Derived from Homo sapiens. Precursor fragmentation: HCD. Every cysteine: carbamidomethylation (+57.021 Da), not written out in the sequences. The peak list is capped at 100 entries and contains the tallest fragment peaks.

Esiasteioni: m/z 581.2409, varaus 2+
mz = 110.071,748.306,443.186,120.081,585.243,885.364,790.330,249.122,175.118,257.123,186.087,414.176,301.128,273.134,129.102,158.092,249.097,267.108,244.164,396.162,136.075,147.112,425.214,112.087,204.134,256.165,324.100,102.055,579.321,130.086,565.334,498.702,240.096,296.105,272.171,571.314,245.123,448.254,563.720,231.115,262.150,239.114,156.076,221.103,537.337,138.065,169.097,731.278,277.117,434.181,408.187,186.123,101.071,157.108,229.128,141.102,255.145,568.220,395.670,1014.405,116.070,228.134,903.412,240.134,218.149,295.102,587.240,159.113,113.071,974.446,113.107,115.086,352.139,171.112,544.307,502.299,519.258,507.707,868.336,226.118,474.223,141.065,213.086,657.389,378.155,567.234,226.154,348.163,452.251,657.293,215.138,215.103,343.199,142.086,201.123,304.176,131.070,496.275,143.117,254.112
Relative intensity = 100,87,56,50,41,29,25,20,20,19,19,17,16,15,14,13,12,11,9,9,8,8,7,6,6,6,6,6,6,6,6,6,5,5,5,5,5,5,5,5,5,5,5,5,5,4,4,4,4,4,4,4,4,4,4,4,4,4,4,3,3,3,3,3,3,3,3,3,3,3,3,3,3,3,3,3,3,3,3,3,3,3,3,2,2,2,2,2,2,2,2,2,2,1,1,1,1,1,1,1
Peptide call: FEHYCYSR (confidence 99%)
Calculated monoisotopic mass: 1160.4709 Da
Bond coverage: 7 of 7
Protein match: Xaa-Pro dipeptidase (PEPD, P12955)
Protein positions: 226-233
Species: Homo sapiens
Measured neutral mass: 1160.467 Da
Order taken from the database: none
Matched peaks:
y1 +R	175.118
y2 +S	262.150
y3 +Y	425.214
y4 +C	585.243
y5 +Y	748.306
y6 +H	885.364
y6++	443.186
y7 +E	1014.405
y7++	507.707
b2 +FE	277.117
b3 +H	414.176
y1-H2O	157.108
y1-NH3	158.092
y2-NH3	245.123
y3-NH3	408.187
y4-H2O	567.234
y4-NH3	568.220
y5-NH3	731.278
y6-NH3	868.336
y6-H2O++	434.181
y7-H2O++	498.702
b3-H2O	396.162
a2	249.122
internal-EH-CO	239.114
internal-EH-H2O	249.097
internal-EH	267.108
internal-HY-CO	273.134
internal-YC-CO	296.105
internal-HY	301.128
internal-YC	324.100
immonium E	102.055
immonium H	110.071
immonium R-NH3	112.087
immonium F	120.081
immonium Y	136.075